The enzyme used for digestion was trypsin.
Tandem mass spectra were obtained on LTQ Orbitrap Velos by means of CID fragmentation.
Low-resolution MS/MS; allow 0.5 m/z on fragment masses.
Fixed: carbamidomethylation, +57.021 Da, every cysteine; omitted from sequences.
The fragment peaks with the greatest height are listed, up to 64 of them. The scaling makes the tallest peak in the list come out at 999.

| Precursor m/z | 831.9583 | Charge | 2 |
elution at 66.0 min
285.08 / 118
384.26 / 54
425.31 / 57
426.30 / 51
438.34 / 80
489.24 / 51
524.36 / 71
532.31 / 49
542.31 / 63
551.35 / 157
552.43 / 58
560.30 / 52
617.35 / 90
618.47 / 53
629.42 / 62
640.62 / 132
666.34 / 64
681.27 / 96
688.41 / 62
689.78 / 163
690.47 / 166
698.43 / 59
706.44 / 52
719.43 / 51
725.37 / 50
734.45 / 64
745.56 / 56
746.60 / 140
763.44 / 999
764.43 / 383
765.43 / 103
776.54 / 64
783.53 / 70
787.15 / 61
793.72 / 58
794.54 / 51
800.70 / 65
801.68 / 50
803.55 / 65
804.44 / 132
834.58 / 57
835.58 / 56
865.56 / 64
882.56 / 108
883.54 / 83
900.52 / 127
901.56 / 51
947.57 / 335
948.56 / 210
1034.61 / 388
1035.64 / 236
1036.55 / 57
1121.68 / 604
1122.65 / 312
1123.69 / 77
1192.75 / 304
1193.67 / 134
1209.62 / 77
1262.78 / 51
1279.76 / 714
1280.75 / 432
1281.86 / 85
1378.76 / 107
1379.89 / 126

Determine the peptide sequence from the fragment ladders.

The precursor at m/z 831.9583 with charge 2+ has a neutral mass of 1661.902 Da.

y-ion series, C-terminus onward, starting at 19.018 (water plus a proton):
y 438.34: +419.32 = a stretch of undetermined residues
y 551.35: +113.01 = L/I
y 666.34: +114.99 = D
y 763.44: +97.10 = P
y 834.58: +71.14 = A
y 947.57: +112.99 = L/I
y 1034.61: +87.04 = S
y 1121.68: +87.07 = S
y 1192.75: +71.07 = A
y 1279.76: +87.01 = S
y 1378.76: +99.00 = V
From the last y ion up to MH+: 284.15 = maybe F + H, or H + M(+15.99), or K/Q + R; order not shown

b ladder, starting at 1.007 for a proton, read from the N-terminus:
b 285.08: +284.07 = maybe F + H, or H + M(+15.99), or K/Q + R; order not shown
b 384.26: +99.18 = V
b 542.31: +158.05 = maybe A + S, or G + T; order not shown
b 629.42: +87.11 = S
b 900.52: +271.10 = maybe D + R; order not shown

Putting the steps together: <gap 284.07>VSASSLAPDL<gap 419.32>. This is not a full sequence. Each L may be isoleucine.

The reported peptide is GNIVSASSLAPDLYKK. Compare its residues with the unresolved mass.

The gap of 284.07 is GNI, calculated 284.148.
The gap of 419.32 is YKK, calculated 419.253.
The peptide's calculated mass is 1661.899 Da.

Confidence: confident
What each peak is:
m/z 285.08: b3
m/z 384.26: b4
m/z 438.34: y3
m/z 524.36: b6-H2O
m/z 542.31: b6
m/z 551.35: y4
m/z 552.43: y4 iso1
m/z 629.42: b7
m/z 640.62: y12²⁺
m/z 666.34: y5
m/z 688.41: a8
m/z 689.78: y13²⁺
m/z 698.43: b8-H2O
m/z 746.60: y14²⁺
m/z 763.44: y6
m/z 764.43: y6 iso1
m/z 803.55: y15²⁺
m/z 834.58: y7
m/z 882.56: b10-H2O
m/z 900.52: b10
m/z 901.56: b10 iso1
m/z 947.57: y8
m/z 948.56: y8 iso1
m/z 1034.61: y9
m/z 1035.64: y9 iso1
m/z 1121.68: y10
m/z 1122.65: y10 iso1
m/z 1192.75: y11
m/z 1193.67: y11 iso1
m/z 1279.76: y12
m/z 1280.75: y12 iso1
m/z 1378.76: y13